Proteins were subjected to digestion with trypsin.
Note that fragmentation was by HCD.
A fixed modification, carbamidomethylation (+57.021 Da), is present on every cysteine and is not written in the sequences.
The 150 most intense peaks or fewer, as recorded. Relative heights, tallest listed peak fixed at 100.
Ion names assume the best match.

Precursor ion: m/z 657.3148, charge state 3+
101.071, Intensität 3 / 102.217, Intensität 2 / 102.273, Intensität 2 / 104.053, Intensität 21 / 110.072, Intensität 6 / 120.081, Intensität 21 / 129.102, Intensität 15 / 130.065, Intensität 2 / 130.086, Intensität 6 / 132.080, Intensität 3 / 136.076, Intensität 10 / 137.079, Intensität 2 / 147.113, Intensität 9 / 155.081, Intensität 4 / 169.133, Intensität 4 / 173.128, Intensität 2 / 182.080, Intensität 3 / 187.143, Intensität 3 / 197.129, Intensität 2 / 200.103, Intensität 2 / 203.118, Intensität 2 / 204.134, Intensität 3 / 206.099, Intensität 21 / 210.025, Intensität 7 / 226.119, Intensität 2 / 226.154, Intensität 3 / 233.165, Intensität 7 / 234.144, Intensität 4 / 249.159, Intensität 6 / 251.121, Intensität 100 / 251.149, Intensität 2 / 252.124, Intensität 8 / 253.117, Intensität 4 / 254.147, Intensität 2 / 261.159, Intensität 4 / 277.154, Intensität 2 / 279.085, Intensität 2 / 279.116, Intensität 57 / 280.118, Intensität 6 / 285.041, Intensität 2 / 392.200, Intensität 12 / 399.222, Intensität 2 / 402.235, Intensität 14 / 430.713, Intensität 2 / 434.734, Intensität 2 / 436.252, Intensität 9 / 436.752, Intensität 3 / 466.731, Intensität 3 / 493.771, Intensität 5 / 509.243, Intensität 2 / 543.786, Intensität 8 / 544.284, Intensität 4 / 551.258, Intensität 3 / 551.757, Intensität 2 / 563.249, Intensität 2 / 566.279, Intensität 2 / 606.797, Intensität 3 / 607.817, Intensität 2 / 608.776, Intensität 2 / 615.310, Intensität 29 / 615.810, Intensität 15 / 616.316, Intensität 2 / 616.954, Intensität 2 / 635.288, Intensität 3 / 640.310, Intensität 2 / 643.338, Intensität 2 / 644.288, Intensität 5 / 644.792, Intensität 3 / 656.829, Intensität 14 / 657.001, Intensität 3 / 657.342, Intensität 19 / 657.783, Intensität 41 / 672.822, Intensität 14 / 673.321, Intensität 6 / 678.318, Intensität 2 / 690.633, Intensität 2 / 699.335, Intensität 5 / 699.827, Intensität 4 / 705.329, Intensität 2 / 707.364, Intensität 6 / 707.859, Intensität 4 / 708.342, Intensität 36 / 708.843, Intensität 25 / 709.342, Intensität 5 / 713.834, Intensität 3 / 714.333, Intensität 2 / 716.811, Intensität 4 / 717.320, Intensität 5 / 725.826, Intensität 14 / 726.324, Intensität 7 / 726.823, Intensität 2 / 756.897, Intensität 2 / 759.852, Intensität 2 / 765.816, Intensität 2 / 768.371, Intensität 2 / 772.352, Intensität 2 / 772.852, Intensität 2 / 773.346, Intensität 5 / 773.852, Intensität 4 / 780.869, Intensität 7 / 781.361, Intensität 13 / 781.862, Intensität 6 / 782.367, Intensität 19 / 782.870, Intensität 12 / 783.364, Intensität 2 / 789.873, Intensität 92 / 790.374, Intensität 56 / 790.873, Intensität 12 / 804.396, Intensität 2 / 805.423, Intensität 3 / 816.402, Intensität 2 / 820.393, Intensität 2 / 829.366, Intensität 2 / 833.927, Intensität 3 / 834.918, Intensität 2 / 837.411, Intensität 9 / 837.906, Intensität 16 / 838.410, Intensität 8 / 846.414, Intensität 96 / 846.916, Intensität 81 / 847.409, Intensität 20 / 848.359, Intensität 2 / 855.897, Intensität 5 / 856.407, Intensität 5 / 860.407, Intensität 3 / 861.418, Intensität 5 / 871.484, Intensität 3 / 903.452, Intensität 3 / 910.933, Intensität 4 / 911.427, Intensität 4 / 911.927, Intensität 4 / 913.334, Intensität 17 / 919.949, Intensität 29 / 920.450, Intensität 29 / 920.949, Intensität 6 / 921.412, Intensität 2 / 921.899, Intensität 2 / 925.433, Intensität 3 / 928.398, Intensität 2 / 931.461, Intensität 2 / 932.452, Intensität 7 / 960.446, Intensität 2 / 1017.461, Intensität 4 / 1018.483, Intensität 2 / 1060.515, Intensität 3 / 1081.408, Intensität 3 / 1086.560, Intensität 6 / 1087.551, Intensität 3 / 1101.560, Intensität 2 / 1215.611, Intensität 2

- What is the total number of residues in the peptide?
  Length: 16 residues.

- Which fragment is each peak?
  y1 147.11
y7++ 436.25
y8++ 493.77
y10++ 615.31
y11++ 672.82
y12++ 708.34
y13++ 789.87
y14++ 846.41
y15++ 919.95
b2 279.12
b3 392.20
y1-H2O 129.10
y1-NH3 130.09
y10-NH3++ 606.80
y12-H2O++ 699.34
y12-NH3++ 699.83
y13-H2O++ 780.87
y13-NH3++ 781.36
y14-H2O++ 837.41
y14-NH3++ 837.91
a2 251.12
internal FL-CO 233.17
internal LY-CO 249.16
internal FL 261.16
internal LY 277.15
M immonium 104.05
H immonium 110.07
F immonium 120.08
Y immonium 136.08
Y immonium M+1 137.08
a2 M+1 252.12
b2 M+1 280.12
y7++ M+1 436.75
y10++ M+1 615.81
y10++ M+2 616.32
y11++ M+1 673.32
y12++ M+1 708.84
y12++ M+2 709.34
y13-NH3++ M+1 781.86
y13++ M+1 790.37
y13++ M+2 790.87
y14-NH3++ M+1 838.41
y14++ M+1 846.92
y15++ M+1 920.45
y15++ M+2 920.95

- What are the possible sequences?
  * MFLYADNEDRAGRFHK (prob. 0.99)

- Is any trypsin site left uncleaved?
  Missed cleavage count: 2; located after R10 and R13.